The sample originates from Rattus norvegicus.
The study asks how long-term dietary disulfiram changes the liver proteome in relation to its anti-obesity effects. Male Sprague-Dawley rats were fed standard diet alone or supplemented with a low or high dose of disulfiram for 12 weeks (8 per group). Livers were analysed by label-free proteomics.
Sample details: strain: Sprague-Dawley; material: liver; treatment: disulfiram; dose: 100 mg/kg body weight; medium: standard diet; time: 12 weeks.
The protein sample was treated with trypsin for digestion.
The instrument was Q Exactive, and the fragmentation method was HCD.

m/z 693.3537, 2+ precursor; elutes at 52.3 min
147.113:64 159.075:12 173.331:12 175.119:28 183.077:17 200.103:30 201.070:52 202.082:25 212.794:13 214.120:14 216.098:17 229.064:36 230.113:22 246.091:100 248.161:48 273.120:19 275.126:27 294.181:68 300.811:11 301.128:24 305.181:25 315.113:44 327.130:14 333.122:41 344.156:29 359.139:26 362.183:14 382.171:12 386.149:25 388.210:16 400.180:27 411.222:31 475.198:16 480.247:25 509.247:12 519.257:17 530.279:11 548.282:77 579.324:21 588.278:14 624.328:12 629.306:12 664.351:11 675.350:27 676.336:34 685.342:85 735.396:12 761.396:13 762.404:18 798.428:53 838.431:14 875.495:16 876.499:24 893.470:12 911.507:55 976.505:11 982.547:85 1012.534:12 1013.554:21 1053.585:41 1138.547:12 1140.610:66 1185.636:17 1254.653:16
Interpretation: MNSAALIHHYTK [near certain, 99%]
Modifications: none | Formula: C61H96N18O17S | Calculated monoisotopic mass: 1384.6922 Da | Precursor error: +0.5 ppm | Intensity explained: 61% | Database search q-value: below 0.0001 | Protein match: 4-hydroxy-2-oxoglutarate aldolase, mitochondrial (Hoga1, A6JHA2) | Neutral mass: 1384.693 Da | Stretches of unproven order: none
What each peak is: 147.11: y1 | 248.16: y2 | 411.22: y3 | 548.28: y4 | 685.34: y5 | 798.43: y6 | 911.51: y7 | 982.55: y8 | 1053.59: y9 | 1140.61: y10 | 1254.65: y11 | 246.09: b2 | 333.12: b3 | 475.20: b5 | 588.28: b6 | 838.43: b8 | 1138.55: b10 | 530.28: y4-H2O | 229.06: b2-NH3 | 315.11: b3-H2O | 386.15: b4-H2O | 159.08: int. SA | 202.08: int. NS | 230.11: int. SAA | 273.12: int. NSA | 275.13: int. HH | 301.13: int. HY | 344.16: int. NSAA | 388.21: int. IHH